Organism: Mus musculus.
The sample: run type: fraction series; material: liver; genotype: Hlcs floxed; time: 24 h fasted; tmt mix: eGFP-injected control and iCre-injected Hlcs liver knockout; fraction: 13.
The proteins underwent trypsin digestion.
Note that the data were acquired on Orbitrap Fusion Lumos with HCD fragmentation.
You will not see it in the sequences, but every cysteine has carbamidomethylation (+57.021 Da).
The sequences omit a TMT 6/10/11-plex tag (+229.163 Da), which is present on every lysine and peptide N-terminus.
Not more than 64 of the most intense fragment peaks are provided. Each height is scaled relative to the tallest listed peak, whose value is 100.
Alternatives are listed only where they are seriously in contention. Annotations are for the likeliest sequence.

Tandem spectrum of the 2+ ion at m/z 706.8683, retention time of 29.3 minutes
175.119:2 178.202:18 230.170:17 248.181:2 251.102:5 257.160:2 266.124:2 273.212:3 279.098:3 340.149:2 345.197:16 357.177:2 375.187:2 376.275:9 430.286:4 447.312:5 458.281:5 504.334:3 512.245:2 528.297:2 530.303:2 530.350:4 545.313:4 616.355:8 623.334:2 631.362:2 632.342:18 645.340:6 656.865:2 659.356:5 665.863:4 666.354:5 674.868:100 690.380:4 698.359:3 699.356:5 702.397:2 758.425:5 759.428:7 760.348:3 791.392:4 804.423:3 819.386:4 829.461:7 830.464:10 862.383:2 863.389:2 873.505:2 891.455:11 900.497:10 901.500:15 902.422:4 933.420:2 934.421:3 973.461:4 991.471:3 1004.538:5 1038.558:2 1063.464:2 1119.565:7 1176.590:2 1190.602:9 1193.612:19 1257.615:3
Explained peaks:
mz,ion
376.275,y1
447.312,y2
345.197,b1
458.281,b2
545.313,b3
659.356,b4
819.386,b5
530.350,y3-CH4SO
690.380,y4-CH4SO
804.423,y5-CH4SO
891.455,y6-CH4SO
1004.538,y7-CH4SO
902.422,b6-CH4SO
973.461,b7-CH4SO
430.286,a2
631.362,a4
791.392,a5
674.868,prec-CH4SO++
698.359,prec-NH3++
230.170,tag ion
Top candidate: DISNCM(ox)AK (very likely, 90%)
Mods: oxidation on M6; Elemental formula: C52[13C]8H103N13[15N]2O19S2; Precursor error: +1.1 ppm; Intensity explained: 49%; Bonds covered: 7 of 7; Source protein: Cell surface hyaluronidase (Cemip2, Q5FWI3); Organism: Mus musculus; Neutral mass: 1411.722 Da